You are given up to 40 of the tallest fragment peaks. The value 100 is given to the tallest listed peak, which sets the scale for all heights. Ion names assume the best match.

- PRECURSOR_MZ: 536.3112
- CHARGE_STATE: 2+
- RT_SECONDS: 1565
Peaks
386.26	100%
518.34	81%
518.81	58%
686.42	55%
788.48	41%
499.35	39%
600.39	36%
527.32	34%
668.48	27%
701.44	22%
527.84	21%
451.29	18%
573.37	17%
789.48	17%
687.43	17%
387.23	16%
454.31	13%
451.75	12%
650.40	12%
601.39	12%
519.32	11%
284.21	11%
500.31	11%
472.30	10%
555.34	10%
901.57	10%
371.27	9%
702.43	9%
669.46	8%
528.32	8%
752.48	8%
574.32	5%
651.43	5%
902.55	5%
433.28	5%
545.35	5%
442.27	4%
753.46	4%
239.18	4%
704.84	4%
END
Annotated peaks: {"y3": 386.26, "y4": 499.35, "y5": 600.39, "y6": 701.44, "y7": 788.48, "y8": 901.57, "y8++": 451.29, "b3": 284.21, "b4": 371.27, "b5": 472.30, "b6": 573.37, "b7": 686.42, "y8-H2O++": 442.27, "b5-H2O": 454.31, "b6-H2O": 555.34, "b7-H2O": 668.48, "a6": 545.35, "precursor-H2O++": 527.32, "y3 iso1": 387.23, "y4 iso1": 500.31, "b6 iso1": 574.32, "y5 iso1": 601.39, "b7-H2O iso1": 669.46, "b7 iso1": 687.43, "y6 iso1": 702.43, "y7 iso1": 789.48, "y8 iso1": 902.55}
Putative peptide: GLLSTTLPNR
Assignment confidence: 0.99
Modifications: none | Chemical formula: C46H82N14O15 | Calculated mass: 1070.6084 Da | Intensity explained: 71% | Bonds covered: 6 of 9 | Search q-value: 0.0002 | From protein: DNA-directed RNA polymerase subunit beta (rpoB, B7GUG7) | Organism: Bifidobacterium longum

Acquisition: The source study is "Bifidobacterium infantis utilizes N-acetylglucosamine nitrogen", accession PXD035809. Organisms in this study: Bifidobacterium longum subsp. infantis and Bifidobacterium longum subsp. infantis ATCC 15697 = JCM 1222 = DSM 20088. Mid-exponential cell pellets, PBS-washed, lysed in SDS and sonicated; S-Trap reduction, alkylation and trypsin digestion; ZipTip C18 cleanup; Easy-nLC 1000 nanoLC on Orbitrap Fusion, label-free, PEAKS search with 15N as a variable modification. Sample details: strain: ATCC 15697 (UMA 272); material: cells; medium: modified MRS with L-cysteine 0.03% only; time: mid-exponential phase. The digestion used trypsin. Data acquired on Orbitrap Fusion. Fragment masses are of low resolution, good to about 0.5 m/z.